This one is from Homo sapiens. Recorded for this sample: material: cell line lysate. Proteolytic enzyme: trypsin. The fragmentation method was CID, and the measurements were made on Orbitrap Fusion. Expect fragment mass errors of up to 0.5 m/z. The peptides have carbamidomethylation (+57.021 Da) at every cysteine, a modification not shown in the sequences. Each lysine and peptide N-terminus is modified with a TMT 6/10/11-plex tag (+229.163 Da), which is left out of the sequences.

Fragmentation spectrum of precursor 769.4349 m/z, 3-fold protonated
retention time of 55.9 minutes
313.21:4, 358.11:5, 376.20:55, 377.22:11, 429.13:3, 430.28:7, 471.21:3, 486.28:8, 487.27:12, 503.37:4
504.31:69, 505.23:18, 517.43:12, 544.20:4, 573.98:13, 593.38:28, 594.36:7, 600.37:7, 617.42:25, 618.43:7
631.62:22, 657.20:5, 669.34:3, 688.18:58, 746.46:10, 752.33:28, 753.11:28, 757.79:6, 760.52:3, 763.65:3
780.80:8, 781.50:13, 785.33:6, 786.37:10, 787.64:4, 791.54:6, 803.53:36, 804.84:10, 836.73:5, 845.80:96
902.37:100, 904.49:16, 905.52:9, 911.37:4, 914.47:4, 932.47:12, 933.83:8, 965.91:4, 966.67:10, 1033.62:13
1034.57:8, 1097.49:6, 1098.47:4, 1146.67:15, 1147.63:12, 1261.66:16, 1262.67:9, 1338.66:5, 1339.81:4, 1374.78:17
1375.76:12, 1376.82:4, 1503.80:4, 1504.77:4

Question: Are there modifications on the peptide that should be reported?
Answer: No.

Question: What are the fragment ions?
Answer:
m/z 376.20: y1+
m/z 504.31: y2+
m/z 617.42: y3+
m/z 746.46: y4+
m/z 803.53: y5+
m/z 932.47: y6+
m/z 430.28: b2+
m/z 593.38: b3+
m/z 791.54: b5+
m/z 904.49: b6+
m/z 1033.62: b7+
m/z 517.43: b7++
m/z 1146.67: b8+
m/z 573.98: b8++
m/z 1261.66: b9+
m/z 631.62: b9++
m/z 1374.78: b10+
m/z 688.18: b10++
m/z 1503.80: b11+
m/z 752.33: b11++
m/z 845.80: b13++
m/z 902.37: b14++
m/z 486.28: y2-H2O+
m/z 487.27: y2-NH3+
m/z 600.37: y3-NH3+
m/z 786.37: y5-NH3+
m/z 914.47: y6-H2O+
m/z 377.22: y1+ iso1
m/z 505.23: y2+ iso1
m/z 594.36: b3+ iso1
m/z 618.43: y3+ iso1
m/z 905.52: b6+ iso1
m/z 1034.57: b7+ iso1
m/z 1147.63: b8+ iso1
m/z 1262.67: b9+ iso1
m/z 1375.76: b10+ iso1
m/z 1504.77: b11+ iso1

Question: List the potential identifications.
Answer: SIYPTLEIDIEGELQK (confidence 0.99)

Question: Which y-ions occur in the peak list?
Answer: y1, y2, y3, y4, y5 and y6.

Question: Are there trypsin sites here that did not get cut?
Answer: There are none.

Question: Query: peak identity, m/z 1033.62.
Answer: At m/z 1033.62: b7+, corresponding to the first 7 residues (SIYPTLE), charge 1+.

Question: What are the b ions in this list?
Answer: b2, b3, b5, b6, b7, b8, b9, b10, b11, b13 and b14.